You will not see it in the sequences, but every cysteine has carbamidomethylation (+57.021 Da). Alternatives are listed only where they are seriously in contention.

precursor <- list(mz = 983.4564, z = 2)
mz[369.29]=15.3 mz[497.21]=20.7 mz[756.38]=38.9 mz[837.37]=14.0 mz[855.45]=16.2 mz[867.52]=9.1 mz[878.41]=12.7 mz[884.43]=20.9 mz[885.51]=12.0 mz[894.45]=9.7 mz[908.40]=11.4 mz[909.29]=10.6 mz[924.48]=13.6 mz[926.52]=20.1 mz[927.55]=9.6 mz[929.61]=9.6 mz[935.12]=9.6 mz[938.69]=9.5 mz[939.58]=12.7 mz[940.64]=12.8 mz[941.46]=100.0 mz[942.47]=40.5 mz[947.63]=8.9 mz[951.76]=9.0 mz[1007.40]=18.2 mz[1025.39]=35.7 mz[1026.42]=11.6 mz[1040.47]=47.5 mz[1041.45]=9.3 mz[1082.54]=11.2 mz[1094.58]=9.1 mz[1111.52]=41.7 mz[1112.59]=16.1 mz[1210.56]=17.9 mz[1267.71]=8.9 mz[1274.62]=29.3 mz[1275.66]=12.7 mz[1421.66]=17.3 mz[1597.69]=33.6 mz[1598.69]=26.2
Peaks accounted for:
y9+ 941.46
y10+ 1040.47
y11+ 1111.52
y9+ isotope 942.47
y7+ 756.38
b10+ 1025.39
b16+ 1597.69
y12+ 1274.62
b16+ isotope 1598.69
y8+ 884.43
y4+ 497.21
b10-H2O+ 1007.40
b12+ 1210.56
y13+ 1421.66
b8+ 855.45
y11+ isotope 1112.59
y3+ 369.29
b8-H2O+ 837.37
y9-NH3+ 924.48
y12+ isotope 1275.66
y8+ isotope 885.51
b10+ isotope 1026.42
b9-H2O+ 908.40
b11+ 1082.54
y10+ isotope 1041.45
y11-NH3+ 1094.58
b13+ 1267.71
Plausible peptides:
- DLGMGAFYAVGQGSDQPPR: 99%
Molecular formula: C85H128N24O28S; Mass error: -3.5 ppm; Explained intensity: 82%; Protein's organism: Pseudomonas putida; Order not fixed by the main ion series: D1-A6, S14-D15, P17-R19

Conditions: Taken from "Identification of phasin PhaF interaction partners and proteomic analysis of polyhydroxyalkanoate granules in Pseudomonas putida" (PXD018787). Species sampled: Pseudomonas putida KT2440. Sample details: strain: KT2440; material: PHA granules; medium: M63 nitrogen-limited minimal medium with 15 mM sodium octanoate; time: 24 hours; extract: sucrose gradient granule isolation. Protease for the digest: trypsin. Run on LTQ Orbitrap Velos, fragmented with CID. Fragments were measured at unit resolution, so match them within 0.5 m/z.